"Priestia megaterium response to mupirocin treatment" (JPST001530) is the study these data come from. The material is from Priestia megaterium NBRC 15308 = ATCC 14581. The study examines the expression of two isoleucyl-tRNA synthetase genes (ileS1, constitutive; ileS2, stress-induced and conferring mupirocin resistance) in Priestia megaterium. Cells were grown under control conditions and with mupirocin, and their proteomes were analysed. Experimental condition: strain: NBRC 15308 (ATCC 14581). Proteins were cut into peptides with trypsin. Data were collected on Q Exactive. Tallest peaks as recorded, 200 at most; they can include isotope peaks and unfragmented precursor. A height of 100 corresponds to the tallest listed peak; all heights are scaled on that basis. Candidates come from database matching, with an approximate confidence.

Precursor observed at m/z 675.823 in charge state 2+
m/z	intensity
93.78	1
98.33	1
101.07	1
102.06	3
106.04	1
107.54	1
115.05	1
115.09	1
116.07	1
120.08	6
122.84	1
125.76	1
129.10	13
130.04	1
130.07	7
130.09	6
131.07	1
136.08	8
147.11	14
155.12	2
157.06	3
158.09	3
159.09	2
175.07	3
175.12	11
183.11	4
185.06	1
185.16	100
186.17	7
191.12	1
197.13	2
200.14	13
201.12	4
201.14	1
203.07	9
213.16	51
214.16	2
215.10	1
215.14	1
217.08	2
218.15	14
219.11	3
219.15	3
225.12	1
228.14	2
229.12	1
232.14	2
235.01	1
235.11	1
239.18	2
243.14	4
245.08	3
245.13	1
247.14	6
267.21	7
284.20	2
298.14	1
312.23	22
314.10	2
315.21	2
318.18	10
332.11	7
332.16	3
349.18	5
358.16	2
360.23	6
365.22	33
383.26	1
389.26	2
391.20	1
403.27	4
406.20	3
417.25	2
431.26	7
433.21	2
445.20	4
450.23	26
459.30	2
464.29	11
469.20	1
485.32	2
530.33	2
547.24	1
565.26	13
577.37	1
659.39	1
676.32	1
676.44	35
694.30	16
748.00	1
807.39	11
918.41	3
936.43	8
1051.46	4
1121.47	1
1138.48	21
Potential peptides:
* VISDELEDTSSR | very strong, 99%
Mods: none; Elemental formula: C54H91N15O25; Matched intensity: 55%; Backbone bonds with an ion: 9 of 11; Protein: Aldo/keto reductase family protein (BG04_758, A0A0B6A960); Protein's organism: Priestia megaterium; Order not shown by the fragments: V1-I2
Assigned peaks:
185.16	a2
213.16	b2
450.23	y4
1138.48	y10
694.30	y6
565.26	y5
175.12	y1
807.39	y7
203.07	int(SD)
936.43	y8
186.17	a2 isotope
332.11	int(SDE)
349.18	y3
183.11	int(IS-H2O)
1051.46	y9
243.14	int(EL)
201.12	int(IS)
918.41	y8-H2O
332.16	y3-NH3
245.08	int(DE)
157.06	int(SS-H2O)
175.07	int(SS)
158.09	y1-NH3
102.06	Imm-E
358.16	int(DEL)
214.16	b2 isotope
314.10	int(SDE-H2O)
217.08	int(DT)
433.21	y4-NH3
185.06	int(SD-H2O)
1121.47	y10-NH3
225.12	int(EL-H2O)
245.13	y2-NH3
547.24	y5-H2O
215.14	int(EL-CO)